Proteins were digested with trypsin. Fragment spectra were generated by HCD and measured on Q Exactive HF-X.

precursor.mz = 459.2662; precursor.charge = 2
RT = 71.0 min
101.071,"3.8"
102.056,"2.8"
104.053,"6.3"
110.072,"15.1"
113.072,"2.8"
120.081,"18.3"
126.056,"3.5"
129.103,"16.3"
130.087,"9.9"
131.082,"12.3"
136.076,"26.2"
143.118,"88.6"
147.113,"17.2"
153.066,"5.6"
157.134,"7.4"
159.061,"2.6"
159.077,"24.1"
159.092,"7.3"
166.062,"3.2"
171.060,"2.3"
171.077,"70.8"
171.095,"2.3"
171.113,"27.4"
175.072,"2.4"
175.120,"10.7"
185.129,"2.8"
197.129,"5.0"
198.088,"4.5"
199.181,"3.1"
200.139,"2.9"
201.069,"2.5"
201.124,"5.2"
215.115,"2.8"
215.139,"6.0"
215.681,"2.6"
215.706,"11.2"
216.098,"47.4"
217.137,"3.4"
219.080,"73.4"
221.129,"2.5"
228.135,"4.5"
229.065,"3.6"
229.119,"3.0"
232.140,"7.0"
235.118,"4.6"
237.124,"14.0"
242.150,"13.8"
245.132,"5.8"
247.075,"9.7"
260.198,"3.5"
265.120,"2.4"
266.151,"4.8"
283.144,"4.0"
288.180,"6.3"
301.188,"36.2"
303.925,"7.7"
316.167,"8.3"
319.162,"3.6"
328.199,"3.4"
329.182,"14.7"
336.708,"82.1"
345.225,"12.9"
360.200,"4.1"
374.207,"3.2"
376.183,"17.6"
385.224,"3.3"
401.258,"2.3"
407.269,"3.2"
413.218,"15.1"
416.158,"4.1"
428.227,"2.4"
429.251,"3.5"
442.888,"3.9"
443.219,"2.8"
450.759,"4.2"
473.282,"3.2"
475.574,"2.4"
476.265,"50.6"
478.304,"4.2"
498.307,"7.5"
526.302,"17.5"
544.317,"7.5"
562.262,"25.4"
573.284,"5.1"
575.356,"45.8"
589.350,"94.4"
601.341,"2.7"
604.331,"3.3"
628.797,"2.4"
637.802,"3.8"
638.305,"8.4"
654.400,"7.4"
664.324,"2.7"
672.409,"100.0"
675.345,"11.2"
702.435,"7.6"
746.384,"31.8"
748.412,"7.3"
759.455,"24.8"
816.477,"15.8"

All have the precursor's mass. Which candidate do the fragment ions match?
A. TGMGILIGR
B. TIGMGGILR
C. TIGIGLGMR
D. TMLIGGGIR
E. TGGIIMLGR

E: TGGIIMLGR.

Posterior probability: 0.99
Ion assignments: {"589.350": "y5", "476.265": "y4", "216.098": "b3", "301.188": "a4", "759.455": "y7", "159.077": "b2", "816.477": "y8", "329.182": "b4", "345.225": "y3", "131.082": "a2", "175.120": "y1", "702.435": "y6", "232.140": "y2", "104.053": "imm. M", "228.135": "int(GGI)", "198.088": "b3-H2O", "328.199": "y3-NH3", "215.115": "y2-NH3"}
Apparently also in the isolation window: GIALWGGDK/2 at m/z 458.75, with y1 147.113, b2 171.113, b3 242.150, y3 319.162, y4 376.183, y5 562.262, y6 675.345, y7 746.384